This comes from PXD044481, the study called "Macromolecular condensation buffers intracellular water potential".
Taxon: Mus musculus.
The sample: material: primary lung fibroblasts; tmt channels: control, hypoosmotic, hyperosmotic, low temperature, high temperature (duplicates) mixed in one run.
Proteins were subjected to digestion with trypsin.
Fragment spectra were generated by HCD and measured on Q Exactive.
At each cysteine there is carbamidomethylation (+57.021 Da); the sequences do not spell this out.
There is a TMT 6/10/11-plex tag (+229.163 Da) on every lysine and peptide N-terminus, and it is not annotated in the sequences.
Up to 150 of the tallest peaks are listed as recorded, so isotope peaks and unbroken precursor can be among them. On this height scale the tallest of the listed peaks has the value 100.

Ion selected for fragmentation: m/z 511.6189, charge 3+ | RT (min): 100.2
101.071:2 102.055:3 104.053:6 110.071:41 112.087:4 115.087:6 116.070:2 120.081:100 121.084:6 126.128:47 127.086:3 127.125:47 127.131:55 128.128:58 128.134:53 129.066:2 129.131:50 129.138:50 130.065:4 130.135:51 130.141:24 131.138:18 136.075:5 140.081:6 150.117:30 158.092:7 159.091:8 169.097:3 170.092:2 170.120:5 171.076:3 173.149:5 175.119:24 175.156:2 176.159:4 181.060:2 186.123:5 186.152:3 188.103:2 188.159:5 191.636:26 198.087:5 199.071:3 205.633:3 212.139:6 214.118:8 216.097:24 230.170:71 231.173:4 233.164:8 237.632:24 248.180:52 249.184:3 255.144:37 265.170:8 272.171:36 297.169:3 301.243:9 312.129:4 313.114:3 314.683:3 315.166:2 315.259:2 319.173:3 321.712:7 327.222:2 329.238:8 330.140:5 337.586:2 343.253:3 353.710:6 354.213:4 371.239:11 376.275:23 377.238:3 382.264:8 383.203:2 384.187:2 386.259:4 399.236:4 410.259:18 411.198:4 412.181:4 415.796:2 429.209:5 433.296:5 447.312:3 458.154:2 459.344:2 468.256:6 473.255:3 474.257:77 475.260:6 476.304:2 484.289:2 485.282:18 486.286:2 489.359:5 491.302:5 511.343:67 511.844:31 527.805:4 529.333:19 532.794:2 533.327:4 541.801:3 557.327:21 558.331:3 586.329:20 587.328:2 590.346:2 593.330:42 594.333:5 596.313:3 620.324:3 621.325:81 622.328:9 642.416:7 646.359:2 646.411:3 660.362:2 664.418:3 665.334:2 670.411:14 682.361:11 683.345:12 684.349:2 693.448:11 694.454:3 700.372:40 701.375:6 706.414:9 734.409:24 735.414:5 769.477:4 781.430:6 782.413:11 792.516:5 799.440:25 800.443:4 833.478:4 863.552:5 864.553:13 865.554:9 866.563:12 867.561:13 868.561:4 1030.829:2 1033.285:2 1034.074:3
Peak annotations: y1+ +R 175.119, y2+ +P 272.171, y3+ +V 371.239, y3++ 186.123, y4+ +N 485.282, y5+ +T 586.329, y6+ +N 700.372, y7+ +V 799.440, b1+ +P 327.222, b2+ +M(ox) 474.257, b3+ +F 621.325, b4+ +I 734.409, b5+ +V 833.478, y1-NH3+ 158.092, y2-NH3+ 255.144, y4-NH3+ 468.256, y6-H2O+ 682.361, y6-NH3+ 683.345, y7-H2O+ 781.430, y7-NH3+ 782.413, b2-CH4SO+ 410.259, b3-CH4SO+ 557.327, b4-CH4SO+ 670.411, b5-CH4SO+ 769.477, a3+ 593.330, a4+ 706.414, internal NT-CO 188.103, internal NT-H2O 198.087, internal VN 214.118, internal NT 216.097, internal NTN-H2O 312.129, internal VNT 315.166, internal NTN 330.140, internal VNTN 429.209, immonium M 104.053, immonium R-NH3 112.087, immonium F 120.081, whole tag 230.170, reporter 126.128, reporter 127.125, reporter 127.131, reporter 128.128, reporter 128.134, reporter 129.131, reporter 129.138, reporter 130.135, reporter 130.141, reporter 131.138, immonium F iso1 121.084, whole tag iso1 231.173, b2+ iso1 475.260, y4+ iso1 486.286, b3-CH4SO+ iso1 558.331, y5+ iso1 587.328, a3+ iso1 594.333, b3+ iso1 622.328, y6-NH3+ iso1 684.349, y6+ iso1 701.375, b4+ iso1 735.414, y7+ iso1 800.443
Peptide: PM(ox)FIVNTNVPR [confident, 99%]
Mods: oxidation on M2
Chemical formula: C66[13C]4H114N17[15N]O18S
Calculated monoisotopic mass: 1531.8384 Da
Mass error: -2.3 ppm
Matched intensity: 67%
Backbone bonds with an ion: 10 of 10
Protein: Macrophage migration inhibitory factor (Mif, P34884)
Residues whose order the peaks leave open: none